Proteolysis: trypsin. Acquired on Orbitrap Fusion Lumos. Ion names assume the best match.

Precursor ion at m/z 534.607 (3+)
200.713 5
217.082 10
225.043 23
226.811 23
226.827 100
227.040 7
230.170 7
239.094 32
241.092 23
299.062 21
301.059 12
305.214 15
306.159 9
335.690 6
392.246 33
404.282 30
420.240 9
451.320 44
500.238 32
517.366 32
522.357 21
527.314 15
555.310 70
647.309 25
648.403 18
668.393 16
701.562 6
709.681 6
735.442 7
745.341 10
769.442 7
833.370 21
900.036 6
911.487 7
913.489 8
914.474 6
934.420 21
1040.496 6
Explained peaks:
y2	306.159
y4	500.238
y5	647.309
y7	833.370
y8	934.420
b1	392.246
b2	555.310
b3	668.393
b4	769.442
a2	527.314
cleaved tag	305.214
Interpretation: (+304.21)-SYITGEFGHMR
Posterior probability: 0.99
Mods: a TMTpro tag on the N-terminus
Calculated mass: 1600.7993 Da
Share of listed intensity explained: 35%
Observed mass: 1600.799 Da